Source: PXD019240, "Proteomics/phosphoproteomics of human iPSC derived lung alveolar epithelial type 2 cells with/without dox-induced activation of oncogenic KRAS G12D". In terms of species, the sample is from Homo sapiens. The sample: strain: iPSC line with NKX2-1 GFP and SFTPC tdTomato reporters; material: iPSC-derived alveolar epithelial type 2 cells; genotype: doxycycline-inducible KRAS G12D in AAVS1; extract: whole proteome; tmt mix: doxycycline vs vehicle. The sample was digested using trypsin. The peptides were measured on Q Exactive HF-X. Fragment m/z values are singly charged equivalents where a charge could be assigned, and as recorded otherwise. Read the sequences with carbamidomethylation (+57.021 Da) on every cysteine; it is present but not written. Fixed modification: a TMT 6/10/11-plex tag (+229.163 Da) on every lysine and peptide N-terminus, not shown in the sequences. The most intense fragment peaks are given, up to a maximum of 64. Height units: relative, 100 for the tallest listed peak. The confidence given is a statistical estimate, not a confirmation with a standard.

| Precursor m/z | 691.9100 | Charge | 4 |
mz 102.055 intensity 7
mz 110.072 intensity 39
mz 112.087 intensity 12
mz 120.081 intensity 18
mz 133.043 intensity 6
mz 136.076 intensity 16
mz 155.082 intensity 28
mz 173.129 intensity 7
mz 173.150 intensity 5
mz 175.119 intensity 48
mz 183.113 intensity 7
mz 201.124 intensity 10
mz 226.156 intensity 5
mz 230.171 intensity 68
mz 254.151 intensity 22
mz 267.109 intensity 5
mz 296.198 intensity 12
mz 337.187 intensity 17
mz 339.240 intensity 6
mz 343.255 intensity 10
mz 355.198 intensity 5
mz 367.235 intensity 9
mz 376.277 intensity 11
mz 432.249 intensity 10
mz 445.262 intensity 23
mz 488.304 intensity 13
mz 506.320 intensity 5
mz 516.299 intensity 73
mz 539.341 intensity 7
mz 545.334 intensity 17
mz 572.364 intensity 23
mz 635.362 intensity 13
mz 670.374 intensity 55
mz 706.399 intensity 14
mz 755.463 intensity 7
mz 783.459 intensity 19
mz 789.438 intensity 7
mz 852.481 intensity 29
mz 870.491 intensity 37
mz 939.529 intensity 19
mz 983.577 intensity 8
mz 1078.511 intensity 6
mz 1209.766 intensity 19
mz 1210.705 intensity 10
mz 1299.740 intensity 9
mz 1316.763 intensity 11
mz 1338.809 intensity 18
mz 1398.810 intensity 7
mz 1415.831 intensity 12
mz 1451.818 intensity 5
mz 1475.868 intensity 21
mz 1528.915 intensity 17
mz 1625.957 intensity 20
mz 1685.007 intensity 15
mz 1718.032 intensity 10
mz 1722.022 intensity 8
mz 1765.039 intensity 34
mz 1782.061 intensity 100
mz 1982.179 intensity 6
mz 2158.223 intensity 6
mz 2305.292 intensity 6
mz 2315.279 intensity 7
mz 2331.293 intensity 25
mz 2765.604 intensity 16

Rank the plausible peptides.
{"SQAPGISLPGVLVGNKTDLAGRR": "99%"}

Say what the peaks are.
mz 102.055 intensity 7 ?
mz 110.072 intensity 39 ?
mz 112.087 intensity 12 R-NH3 immonium
mz 120.081 intensity 18 ?
mz 133.043 intensity 6 ?
mz 136.076 intensity 16 ?
mz 155.082 intensity 28 internal PG
mz 173.129 intensity 7 internal IS-CO
mz 173.150 intensity 5 ?
mz 175.119 intensity 48 y1
mz 183.113 intensity 7 internal IS-H2O
mz 201.124 intensity 10 internal IS
mz 226.156 intensity 5 ?
mz 230.171 intensity 68 intact tag
mz 254.151 intensity 22 internal PGV
mz 267.109 intensity 5 ?
mz 296.198 intensity 12 ?
mz 337.187 intensity 17 ?
mz 339.240 intensity 6 ?
mz 343.255 intensity 10 ?
mz 355.198 intensity 5 internal PGIS
mz 367.235 intensity 9 internal LPGV
mz 376.277 intensity 11 ?
mz 432.249 intensity 10 ?
mz 445.262 intensity 23 b2
mz 488.304 intensity 13 a3
mz 506.320 intensity 5 ?
mz 516.299 intensity 73 b3
mz 539.341 intensity 7 ?
mz 545.334 intensity 17 ?
mz 572.364 intensity 23 y5
mz 635.362 intensity 13 ?
mz 670.374 intensity 55 b5
mz 706.399 intensity 14 ?
mz 755.463 intensity 7 a6
mz 783.459 intensity 19 b6
mz 789.438 intensity 7 ?
mz 852.481 intensity 29 b7-H2O
mz 870.491 intensity 37 b7
mz 939.529 intensity 19 ?
mz 983.577 intensity 8 b8
mz 1078.511 intensity 6 ?
mz 1209.766 intensity 19 ?
mz 1210.705 intensity 10 ?
mz 1299.740 intensity 9 y10-NH3
mz 1316.763 intensity 11 y10
mz 1338.809 intensity 18 ?
mz 1398.810 intensity 7 y11-NH3
mz 1415.831 intensity 12 y11
mz 1451.818 intensity 5 ?
mz 1475.868 intensity 21 ?
mz 1528.915 intensity 17 y12
mz 1625.957 intensity 20 ?
mz 1685.007 intensity 15 y14
mz 1718.032 intensity 10 ?
mz 1722.022 intensity 8 ?
mz 1765.039 intensity 34 y15-NH3
mz 1782.061 intensity 100 y15
mz 1982.179 intensity 6 y17
mz 2158.223 intensity 6 ?
mz 2305.292 intensity 6 ?
mz 2315.279 intensity 7 ?
mz 2331.293 intensity 25 ?
mz 2765.604 intensity 16 ?

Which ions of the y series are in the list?
y1, y5, y10, y11, y12, y14, y15 and y17.

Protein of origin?
Intraflagellar transport protein 27 homolog (IFT27, Q9BW83), residues 109 to 131.

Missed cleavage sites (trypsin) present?
After K16 and R22; 2 in total.